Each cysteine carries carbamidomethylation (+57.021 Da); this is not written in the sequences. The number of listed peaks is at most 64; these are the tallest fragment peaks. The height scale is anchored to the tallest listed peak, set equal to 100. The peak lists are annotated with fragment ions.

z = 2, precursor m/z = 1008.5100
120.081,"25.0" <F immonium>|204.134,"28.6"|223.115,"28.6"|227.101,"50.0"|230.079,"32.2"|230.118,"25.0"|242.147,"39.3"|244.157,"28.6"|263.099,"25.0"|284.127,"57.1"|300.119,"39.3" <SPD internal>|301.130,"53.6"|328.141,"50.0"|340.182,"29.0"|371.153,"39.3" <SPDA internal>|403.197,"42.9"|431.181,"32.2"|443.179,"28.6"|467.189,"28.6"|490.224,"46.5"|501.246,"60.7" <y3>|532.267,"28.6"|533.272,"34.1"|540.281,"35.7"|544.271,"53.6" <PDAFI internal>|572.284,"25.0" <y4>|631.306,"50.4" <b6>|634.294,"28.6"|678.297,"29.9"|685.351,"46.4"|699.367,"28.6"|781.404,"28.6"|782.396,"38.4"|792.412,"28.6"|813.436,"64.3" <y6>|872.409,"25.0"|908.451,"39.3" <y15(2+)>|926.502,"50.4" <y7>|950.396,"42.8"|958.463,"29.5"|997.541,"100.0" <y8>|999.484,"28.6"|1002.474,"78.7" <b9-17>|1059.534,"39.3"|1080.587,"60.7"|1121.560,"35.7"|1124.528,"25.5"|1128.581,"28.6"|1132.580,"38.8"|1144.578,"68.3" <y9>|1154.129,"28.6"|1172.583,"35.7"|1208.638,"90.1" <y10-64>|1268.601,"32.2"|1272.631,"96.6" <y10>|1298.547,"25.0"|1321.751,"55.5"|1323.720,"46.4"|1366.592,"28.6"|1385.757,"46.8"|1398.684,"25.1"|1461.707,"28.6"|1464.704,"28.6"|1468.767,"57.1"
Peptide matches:
#1 LSPDAFIQM[+15.9949]ALQLAYYR (confidence 0.90)
PTMs: oxidation on M9
Error: -6.5 ppm
Bonds covered: 9 of 16
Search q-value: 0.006
Precursor neutral mass: 2015.005 Da
Residues whose order the peaks leave open: L1-S2, P3-F6, Q12-L13, Y15-R17

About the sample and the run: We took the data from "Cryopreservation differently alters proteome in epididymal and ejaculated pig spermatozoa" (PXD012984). The analysed material came from Sus scrofa domesticus. The sample: material: spermatozoa. Proteins were subjected to digestion with trypsin. Recorded on TripleTOF 5600.